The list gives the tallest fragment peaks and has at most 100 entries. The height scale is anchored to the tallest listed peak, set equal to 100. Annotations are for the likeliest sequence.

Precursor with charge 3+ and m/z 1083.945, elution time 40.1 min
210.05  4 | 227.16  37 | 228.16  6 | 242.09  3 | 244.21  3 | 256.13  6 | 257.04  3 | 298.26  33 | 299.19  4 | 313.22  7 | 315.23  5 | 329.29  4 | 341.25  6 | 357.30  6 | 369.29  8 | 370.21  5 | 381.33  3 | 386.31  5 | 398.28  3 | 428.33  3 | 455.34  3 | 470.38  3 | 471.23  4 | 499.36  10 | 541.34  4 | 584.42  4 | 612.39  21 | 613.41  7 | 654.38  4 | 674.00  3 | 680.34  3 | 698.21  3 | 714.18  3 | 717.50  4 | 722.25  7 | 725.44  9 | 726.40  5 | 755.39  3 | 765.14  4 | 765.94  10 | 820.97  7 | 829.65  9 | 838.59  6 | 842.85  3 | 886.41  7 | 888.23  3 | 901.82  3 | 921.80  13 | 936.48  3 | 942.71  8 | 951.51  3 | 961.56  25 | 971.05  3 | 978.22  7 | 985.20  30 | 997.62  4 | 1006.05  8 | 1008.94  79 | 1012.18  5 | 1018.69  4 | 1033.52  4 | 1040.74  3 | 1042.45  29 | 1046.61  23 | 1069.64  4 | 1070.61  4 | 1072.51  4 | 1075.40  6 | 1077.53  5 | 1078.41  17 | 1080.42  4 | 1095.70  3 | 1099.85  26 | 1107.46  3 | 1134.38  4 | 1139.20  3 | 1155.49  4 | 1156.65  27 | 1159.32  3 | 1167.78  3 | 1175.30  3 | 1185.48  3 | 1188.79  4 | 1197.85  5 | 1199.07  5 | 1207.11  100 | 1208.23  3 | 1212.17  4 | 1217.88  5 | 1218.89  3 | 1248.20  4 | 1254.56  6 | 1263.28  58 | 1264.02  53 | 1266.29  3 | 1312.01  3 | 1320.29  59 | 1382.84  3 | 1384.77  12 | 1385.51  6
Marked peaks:
329.29 → y3 +GPR
717.50 → y6 +FLQ
829.65 → y15++
921.80 → y17++ +AL
978.22 → y18++ +L
1042.45 → y19++ +Q
1099.85 → y20++ +D
1207.11 → y22++ +TL
1263.28 → y23++ +I
1384.77 → y25++ +EI
961.56 → y27+++ +GG
985.20 → y28+++ +A
1008.94 → y29+++ +A
1046.61 → y30+++ +L
227.16 → b2 +IL
298.26 → b3 +A
369.29 → b4 +A
612.39 → b7 +GGE
725.44 → b8 +I
838.59 → b9 +I
1167.78 → b12 +TLD
1078.41 → p-H2O+++
613.41 → b7 M+1
726.40 → b8 M+1
First choice: ILAAGGEIITLDQLALKSPKGENTVFLQGPR
Certainty: very strong
Modifications: none | Share of listed intensity explained: 55% | Cleavages seen: 15 of 30 | Protein match: Large ribosomal subunit protein eL18 (rpl-18, O45946) | Protein positions: 113-143 | Protein's organism: Caenorhabditis elegans | Measured neutral mass: 3248.813 Da | Residues the ladder does not order: T10-L11, A15-L16, K17-V25, F26-Q28, G29-R31

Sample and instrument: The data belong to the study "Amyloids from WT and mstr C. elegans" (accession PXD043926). Species sampled: Caenorhabditis elegans. The sample: strain: N2; genotype: wild type; material: whole worms; time: young adult; extract: amyloid enrichment (water-recovered, NaCl-precipitated insoluble fraction). Proteins were proteolysed with trypsin. MS instrument: Orbitrap Fusion Lumos | fragmentation: HCD. Fragments were measured at unit resolution, so match them within 0.5 m/z.